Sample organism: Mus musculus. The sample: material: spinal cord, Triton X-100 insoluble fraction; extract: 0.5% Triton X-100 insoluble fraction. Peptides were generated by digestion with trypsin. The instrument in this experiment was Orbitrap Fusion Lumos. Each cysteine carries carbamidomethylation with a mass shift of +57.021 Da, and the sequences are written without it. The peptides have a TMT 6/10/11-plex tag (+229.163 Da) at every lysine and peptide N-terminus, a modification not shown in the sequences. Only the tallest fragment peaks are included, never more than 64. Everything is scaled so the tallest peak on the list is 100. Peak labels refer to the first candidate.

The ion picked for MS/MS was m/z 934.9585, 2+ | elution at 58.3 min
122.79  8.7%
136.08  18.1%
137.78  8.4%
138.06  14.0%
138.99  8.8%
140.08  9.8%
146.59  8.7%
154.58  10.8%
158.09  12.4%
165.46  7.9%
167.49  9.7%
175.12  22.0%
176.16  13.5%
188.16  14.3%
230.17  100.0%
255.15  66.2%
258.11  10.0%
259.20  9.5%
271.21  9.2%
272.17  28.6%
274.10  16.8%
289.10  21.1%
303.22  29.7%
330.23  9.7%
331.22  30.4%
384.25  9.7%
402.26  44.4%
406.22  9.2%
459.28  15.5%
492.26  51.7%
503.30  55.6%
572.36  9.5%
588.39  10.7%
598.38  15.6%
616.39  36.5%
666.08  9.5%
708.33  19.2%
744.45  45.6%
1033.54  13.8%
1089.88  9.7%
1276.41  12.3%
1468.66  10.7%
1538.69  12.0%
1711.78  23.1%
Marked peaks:
- 175.12: y1 +R
- 272.17: y2 +P
- 492.26: y4 +GY
- 708.33: y6 +SE
- 1538.69: y13
- 331.22: b1 +T
- 402.26: b2 +A
- 503.30: b3 +T
- 616.39: b4 +L
- 744.45: b5 +Q
- 158.09: y1-NH3
- 255.15: y2-NH3
- 384.25: b2-H2O
- 598.38: b4-H2O
- 303.22: a1
- 588.39: a4
- 258.11: internal-QE
- 274.10: internal-SEG
- 289.10: internal-QC
- 136.08: immonium Y
- 230.17: cleaved tag
Best candidate: TATLQCQESEGYPR
Confidence in the match: 99%
Modifications: only the fixed ones; Mass error: +4.7 ppm; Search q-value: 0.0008; From protein: Junctional adhesion molecule C (Jam3, Q9D8B7); Protein's organism: Mus musculus; Order taken from the database: C6-E8, S9-E10, G11-Y12